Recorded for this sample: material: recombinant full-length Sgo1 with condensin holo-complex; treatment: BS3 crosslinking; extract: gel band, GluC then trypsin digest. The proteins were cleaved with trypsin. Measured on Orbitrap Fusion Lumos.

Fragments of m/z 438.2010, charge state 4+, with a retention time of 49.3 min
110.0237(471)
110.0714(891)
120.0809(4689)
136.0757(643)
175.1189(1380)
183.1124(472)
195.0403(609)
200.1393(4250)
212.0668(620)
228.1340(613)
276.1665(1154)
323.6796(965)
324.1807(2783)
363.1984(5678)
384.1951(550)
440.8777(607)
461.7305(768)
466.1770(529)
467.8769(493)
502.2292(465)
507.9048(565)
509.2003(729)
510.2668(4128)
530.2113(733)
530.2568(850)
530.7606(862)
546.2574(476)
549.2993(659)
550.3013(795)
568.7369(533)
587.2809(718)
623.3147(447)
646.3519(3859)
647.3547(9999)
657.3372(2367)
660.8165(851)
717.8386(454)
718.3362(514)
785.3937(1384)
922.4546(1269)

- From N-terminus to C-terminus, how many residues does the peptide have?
  Residue count: 15.

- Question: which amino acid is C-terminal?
  Residue: arginine (R).

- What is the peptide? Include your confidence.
  NGGSNFNHHQFFSTR
Posterior probability: 99%

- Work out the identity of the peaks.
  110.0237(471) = ?
110.0714(891) = Imm-H
120.0809(4689) = Imm-F
136.0757(643) = ?
175.1189(1380) = y1
183.1124(472) = ?
195.0403(609) = ?
200.1393(4250) = ?
212.0668(620) = b3-NH3
228.1340(613) = ?
276.1665(1154) = y2
323.6796(965) = ?
324.1807(2783) = ?
363.1984(5678) = y3
384.1951(550) = y6-H2O++
440.8777(607) = y10+++
461.7305(768) = y7++
466.1770(529) = ?
467.8769(493) = ?
502.2292(465) = ?
507.9048(565) = y12+++
509.2003(729) = ?
510.2668(4128) = y4
530.2113(733) = ?
530.2568(850) = y8++
530.7606(862) = y8++ M+1
546.2574(476) = ?
549.2993(659) = ?
550.3013(795) = ?
568.7369(533) = ?
587.2809(718) = y9++
623.3147(447) = ?
646.3519(3859) = ?
647.3547(9999) = ?
657.3372(2367) = y5
660.8165(851) = y10++
717.8386(454) = y11++
718.3362(514) = y11++ M+1
785.3937(1384) = y6
922.4546(1269) = y7

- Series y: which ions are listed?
  y1, y2, y3, y4, y5, y6, y7, y8, y9, y10, y11 and y12.

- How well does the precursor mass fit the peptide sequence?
  The calculated m/z comes out at 438.2015, for an error of -1.1 ppm.

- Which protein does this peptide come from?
  Meiotic activator RIM4 (RIM4, P38741), residues 432 to 446.